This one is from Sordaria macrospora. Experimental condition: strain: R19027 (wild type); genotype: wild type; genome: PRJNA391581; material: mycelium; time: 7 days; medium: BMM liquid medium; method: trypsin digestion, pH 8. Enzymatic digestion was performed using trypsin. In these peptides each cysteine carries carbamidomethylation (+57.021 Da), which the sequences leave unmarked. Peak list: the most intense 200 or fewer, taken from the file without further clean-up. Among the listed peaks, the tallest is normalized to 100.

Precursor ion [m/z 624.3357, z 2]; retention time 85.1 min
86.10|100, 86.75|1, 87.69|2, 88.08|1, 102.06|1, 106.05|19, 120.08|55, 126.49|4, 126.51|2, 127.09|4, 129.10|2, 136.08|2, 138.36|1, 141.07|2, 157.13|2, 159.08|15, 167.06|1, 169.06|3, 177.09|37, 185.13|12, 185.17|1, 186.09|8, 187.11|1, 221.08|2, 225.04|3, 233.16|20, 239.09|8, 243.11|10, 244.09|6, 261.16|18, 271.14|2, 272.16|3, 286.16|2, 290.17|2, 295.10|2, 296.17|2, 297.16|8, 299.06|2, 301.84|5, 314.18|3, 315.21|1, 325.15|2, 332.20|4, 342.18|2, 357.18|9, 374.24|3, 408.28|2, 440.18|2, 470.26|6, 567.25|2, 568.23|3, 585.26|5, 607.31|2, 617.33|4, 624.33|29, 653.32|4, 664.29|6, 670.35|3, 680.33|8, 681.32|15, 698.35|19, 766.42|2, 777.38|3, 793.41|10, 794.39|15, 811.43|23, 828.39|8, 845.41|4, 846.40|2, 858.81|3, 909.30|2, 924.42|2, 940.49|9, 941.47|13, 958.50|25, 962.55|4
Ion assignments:
106.05  y1 +S
177.09  y2 +A
290.17  y3 +I
186.09  b2 +AN
243.11  b3 +G
585.26  b6 +VDQ
698.35  b7 +I
811.43  b8 +I
958.50  b9 +F
159.08  y2-H2O
272.16  y3-H2O
169.06  b2-NH3
325.15  b4-NH3
440.18  b5-NH3
567.25  b6-H2O
568.23  b6-NH3
680.33  b7-H2O
681.32  b7-NH3
793.41  b8-H2O
940.49  b9-H2O
941.47  b9-NH3
670.35  a7
624.33  prec^2
157.13  internal-IA-CO
185.13  internal-IA
233.16  internal-IF-CO
244.09  internal-DQ
261.16  internal-IF
271.14  internal-NGV
332.20  internal-FIA
357.18  internal-DQI
374.24  internal-IIF
470.26  internal-DQII
86.10  L/I immonium
120.08  F immonium
Putative peptide: ANGVDQIIFIAS [99%]
PTMs: none; Formula: C56H90N14O18; Calculated mass: 1246.6558 Da; Precursor mass error: +0.9 ppm; Intensity explained: 80%; From protein: Thioredoxin peroxidase (SMACR_02880, A0A8S8ZX63); Protein's organism: Sordaria macrospora; Neutral mass: 1246.657 Da; Peptide ends: one end was not made by the enzyme; Residues the ladder does not order: A1-N2, V4-Q6